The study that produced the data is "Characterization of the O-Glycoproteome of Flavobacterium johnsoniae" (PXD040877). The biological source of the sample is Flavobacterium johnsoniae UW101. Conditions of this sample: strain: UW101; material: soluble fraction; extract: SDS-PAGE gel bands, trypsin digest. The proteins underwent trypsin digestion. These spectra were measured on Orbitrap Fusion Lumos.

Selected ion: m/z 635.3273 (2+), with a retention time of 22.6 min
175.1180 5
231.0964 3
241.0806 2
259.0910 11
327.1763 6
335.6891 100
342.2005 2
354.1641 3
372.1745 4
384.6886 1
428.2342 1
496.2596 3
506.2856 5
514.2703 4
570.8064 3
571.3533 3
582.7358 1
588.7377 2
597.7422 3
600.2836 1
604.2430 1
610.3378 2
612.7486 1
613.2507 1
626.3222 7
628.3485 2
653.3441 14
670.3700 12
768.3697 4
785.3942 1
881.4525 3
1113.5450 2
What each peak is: y1 175.1180 | y5 670.3700 | y5^2+ 335.6891 | y6 785.3942 | y8^2+ 506.2856 | y9^2+ 570.8064 | b2 259.0910 | b3 372.1745 | b5 600.2836 | y3-NH3 428.2342 | y5-NH3 653.3441 | y5-NH3^2+ 327.1763 | y6-NH3 768.3697 | y6-NH3^2+ 384.6886 | y7-NH3 881.4525 | b2-H2O 241.0806 | b3-H2O 354.1641 | a2 231.0964 | precursor-H2O^2+ 626.3222 | ILD internal 342.2005 | PQNR internal 496.2596
Top candidate: EEILDPQNRR
Reliability: 0.99
Runners-up: none close
Elemental formula: C52H88N18O19
Theoretical neutral mass: 1268.6473 Da
Precursor error: -5.7 ppm
From protein: Carbamoyltransferase (Fjoh_3910, A5FCZ2)
Protein positions: 114-123
Species: Flavobacterium johnsoniae
Measured neutral mass: 1268.640 Da
Residues the ladder does not order: P6-R9